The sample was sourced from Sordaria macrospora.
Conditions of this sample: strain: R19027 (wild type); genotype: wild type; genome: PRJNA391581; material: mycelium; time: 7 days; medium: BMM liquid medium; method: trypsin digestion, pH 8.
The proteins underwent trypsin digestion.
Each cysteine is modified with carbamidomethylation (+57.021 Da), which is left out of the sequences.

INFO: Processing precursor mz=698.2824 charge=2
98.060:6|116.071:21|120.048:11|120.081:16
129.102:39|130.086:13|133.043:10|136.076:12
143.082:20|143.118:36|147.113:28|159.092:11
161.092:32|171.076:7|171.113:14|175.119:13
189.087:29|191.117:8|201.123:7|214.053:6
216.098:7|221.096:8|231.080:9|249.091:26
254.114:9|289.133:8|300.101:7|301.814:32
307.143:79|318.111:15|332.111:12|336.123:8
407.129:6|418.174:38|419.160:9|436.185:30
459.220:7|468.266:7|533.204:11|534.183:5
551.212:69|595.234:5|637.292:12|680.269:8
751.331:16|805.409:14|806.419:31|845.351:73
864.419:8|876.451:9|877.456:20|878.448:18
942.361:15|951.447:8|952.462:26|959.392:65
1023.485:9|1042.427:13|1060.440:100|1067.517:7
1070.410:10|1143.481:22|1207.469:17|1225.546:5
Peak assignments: {"y1 +K": 147.113, "y2 +C": 307.143, "y3 +E": 436.185, "y7": 959.392, "y8 +T": 1060.440, "y9 +M[+15.9949]": 1207.469, "b2 +ST": 189.087, "b3 +M[+15.9949]": 336.123, "b5 +TN": 551.212, "b7 +FF": 845.351, "y1-18": 129.102, "y1-17": 130.086, "y2-18": 289.133, "y3-18": 418.174, "y8-18": 1042.427, "y9-64": 1143.481, "y9-18(2+)": 595.234, "b2-18": 171.076, "b3-18": 318.111, "b4-18": 419.160, "b5-18": 533.204, "b5-17": 534.183, "b6-18": 680.269, "b8-18": 942.361, "a2": 161.092, "int. TN": 216.098, "int. TM[+15.9949]-28": 221.096, "int. TM[+15.9949]-18": 231.080, "int. TM[+15.9949]": 249.091, "imm(F)": 120.081, "imm(C(cam))": 133.043}
ID: STM[+15.9949]TNFFDECK
Conf.: secure, 99%
Mass error: +1.4 ppm
Bonds covered: 8 of 10
Taxon: Sordaria macrospora
Stretches of unproven order: S1-T2